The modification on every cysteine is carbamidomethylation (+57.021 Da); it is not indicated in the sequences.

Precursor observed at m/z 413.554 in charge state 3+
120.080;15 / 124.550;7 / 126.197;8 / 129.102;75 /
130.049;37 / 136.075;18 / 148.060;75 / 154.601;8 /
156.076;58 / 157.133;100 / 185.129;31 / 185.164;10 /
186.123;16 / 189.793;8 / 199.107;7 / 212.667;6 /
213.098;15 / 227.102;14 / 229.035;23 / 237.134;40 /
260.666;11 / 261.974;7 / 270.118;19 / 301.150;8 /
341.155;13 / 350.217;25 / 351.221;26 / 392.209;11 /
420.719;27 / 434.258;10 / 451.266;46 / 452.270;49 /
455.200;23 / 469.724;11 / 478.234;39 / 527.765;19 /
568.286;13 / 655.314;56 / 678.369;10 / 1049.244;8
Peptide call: ALVDGKSINAGGH
Confidence in the match: 0.99
Not ruled out: none in contention
PTMs: none
Chemical formula: C52H87N17O18
Calculated monoisotopic mass: 1237.6415 Da
Intensity explained: 46%
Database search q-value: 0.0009
Protein match: Non-selective voltage-gated ion channel VDAC2 (VDAC2, P45880)
Order not shown by the fragments: A1-L2
Ions assigned: 157.13 -> a2, 156.08 -> y1, 655.31 -> y7, 478.23 -> y10 2+, 185.13 -> b2, 420.72 -> y9 2+, 455.20 -> y5, 527.77 -> y11 2+, 270.12 -> y3, 186.12 -> internal-GK, 213.10 -> y2, 568.29 -> y6, 341.16 -> y4, 469.72 -> y10-NH3 2+, 392.21 -> y8 2+, 301.15 -> internal-DGK

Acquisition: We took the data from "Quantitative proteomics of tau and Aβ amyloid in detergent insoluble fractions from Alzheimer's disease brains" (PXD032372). Biological source: Homo sapiens. Sample conditions: material: frontal cortex; clinical group: Alzheimer's disease. Digestion was done with Lys-N. Data were collected with HCD fragmentation on Orbitrap Eclipse.